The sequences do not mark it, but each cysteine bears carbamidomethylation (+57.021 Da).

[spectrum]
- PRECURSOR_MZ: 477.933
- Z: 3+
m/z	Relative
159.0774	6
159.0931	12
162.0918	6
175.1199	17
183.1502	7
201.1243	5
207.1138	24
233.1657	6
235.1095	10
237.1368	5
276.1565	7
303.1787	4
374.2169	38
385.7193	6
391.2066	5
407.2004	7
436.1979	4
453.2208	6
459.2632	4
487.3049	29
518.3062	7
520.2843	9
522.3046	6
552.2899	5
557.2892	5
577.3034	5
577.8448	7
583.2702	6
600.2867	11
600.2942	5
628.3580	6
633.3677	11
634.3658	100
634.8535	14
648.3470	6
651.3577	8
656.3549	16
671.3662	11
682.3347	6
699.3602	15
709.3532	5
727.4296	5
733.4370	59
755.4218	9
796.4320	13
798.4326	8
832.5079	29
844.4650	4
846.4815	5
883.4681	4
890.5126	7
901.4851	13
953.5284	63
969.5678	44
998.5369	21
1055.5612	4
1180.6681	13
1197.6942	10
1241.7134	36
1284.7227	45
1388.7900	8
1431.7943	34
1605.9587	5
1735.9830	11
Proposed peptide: (+43.01)-FSGKHVVFIAQR [low]; FSGK(+43.01)HVVFIAQR [low]
Source protein: Small ribosomal subunit protein eS7 (RPS7, P62081)
Residues: 87-98
Marked peaks under the best match: y1 175.1199, int HV 237.1368, y2 303.1787, y3 374.2169, b7-17^2+ 391.2066, y4 487.3049, y10^2+ 577.8448, b5-17 583.2702, b5 600.2867, y5 634.3658, a6 671.3662, b6-17 682.3347, b6 699.3602, y6 733.4370, b7 798.4326, y7 832.5079, y8 969.5678, y11 1241.7134, prec 1431.7943

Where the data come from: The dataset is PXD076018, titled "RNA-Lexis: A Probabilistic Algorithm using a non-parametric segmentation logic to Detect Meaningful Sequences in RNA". The sample under study is from Homo sapiens. The enzyme used for digestion was trypsin. The experiment used Orbitrap Exploris 480 as its mass spectrometer. The software merged each recognised isotope cluster into one peak at charge 1.